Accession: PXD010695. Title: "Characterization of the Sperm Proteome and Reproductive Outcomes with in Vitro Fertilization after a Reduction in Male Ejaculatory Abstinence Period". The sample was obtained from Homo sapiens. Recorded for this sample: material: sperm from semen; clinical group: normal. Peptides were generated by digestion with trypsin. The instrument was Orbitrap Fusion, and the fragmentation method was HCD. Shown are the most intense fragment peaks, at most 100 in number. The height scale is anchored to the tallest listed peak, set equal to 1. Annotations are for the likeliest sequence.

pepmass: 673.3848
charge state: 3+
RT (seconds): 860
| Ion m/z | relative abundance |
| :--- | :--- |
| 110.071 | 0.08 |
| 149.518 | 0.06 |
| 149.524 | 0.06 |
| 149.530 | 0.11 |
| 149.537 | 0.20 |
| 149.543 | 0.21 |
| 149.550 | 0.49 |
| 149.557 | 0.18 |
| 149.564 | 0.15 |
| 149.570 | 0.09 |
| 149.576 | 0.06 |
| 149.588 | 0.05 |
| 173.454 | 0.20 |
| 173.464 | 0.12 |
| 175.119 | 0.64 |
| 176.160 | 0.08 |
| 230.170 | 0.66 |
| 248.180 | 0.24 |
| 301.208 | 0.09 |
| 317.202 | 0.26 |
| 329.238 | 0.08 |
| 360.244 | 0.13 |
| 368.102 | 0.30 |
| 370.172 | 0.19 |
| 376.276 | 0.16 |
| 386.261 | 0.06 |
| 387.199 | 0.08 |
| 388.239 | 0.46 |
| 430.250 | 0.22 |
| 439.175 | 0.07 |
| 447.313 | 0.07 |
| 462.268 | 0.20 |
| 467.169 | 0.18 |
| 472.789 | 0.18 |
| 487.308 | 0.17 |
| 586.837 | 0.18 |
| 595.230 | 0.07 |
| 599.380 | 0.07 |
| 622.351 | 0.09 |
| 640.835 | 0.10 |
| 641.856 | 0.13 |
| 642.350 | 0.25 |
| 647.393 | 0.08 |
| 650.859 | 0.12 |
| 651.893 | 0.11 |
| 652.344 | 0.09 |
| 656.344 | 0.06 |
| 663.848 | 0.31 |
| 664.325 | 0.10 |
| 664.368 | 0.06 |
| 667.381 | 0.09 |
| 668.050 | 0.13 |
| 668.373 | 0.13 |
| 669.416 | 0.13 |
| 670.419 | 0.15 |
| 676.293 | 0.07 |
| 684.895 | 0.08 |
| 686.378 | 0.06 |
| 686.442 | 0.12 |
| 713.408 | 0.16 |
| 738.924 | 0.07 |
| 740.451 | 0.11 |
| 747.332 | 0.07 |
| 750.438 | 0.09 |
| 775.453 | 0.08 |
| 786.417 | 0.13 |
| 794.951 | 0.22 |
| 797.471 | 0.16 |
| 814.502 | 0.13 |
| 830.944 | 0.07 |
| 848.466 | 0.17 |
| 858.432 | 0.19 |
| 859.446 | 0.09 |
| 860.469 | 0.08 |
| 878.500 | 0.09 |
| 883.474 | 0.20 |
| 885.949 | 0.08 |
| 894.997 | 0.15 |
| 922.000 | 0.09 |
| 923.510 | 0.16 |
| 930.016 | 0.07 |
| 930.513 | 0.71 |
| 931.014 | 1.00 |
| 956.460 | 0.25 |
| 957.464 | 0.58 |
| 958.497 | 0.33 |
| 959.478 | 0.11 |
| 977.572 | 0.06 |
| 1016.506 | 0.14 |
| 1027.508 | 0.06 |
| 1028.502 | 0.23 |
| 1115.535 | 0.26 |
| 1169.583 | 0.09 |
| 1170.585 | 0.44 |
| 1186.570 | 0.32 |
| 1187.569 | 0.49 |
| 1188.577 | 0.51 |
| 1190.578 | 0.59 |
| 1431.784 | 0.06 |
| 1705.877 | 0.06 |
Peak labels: 376.276 is y1 +K[+229.1629], 447.313 is y2 +A, 647.393 is y4 +AE, 775.453 is y6 +GA, 794.951 is y11++, 301.208 is b1 +[+229.1629]-A, 430.250 is b2 +E, 656.344 is b4 +PE, 622.351 is b7++ +K[+229.1629]TE, 650.859 is b8++ +G, 686.378 is b9++ +A, 786.417 is b11++ +AE, 641.856 is b8-H2O++, 642.350 is b8-NH3++, 667.381 is precursor-H2O+++, 230.170 is whole tag
Leading candidate: [+229.1629]-AEPEK[+229.1629]TEGAAEAK[+229.1629]
P(correct): 90%
Precursor error: +1.3 ppm; Bonds covered: 8 of 12
Looks chimeric with: [+229.1629]-SAPLAAGC[+57.0215]PDR, charge 2, m/z 672.35; its peaks: 175.119 is y1, 387.199 is y3, 388.239 is b2, 669.416 is b5, 740.451 is b6, 797.471 is b7, 956.460 is y9, 1169.583 is b10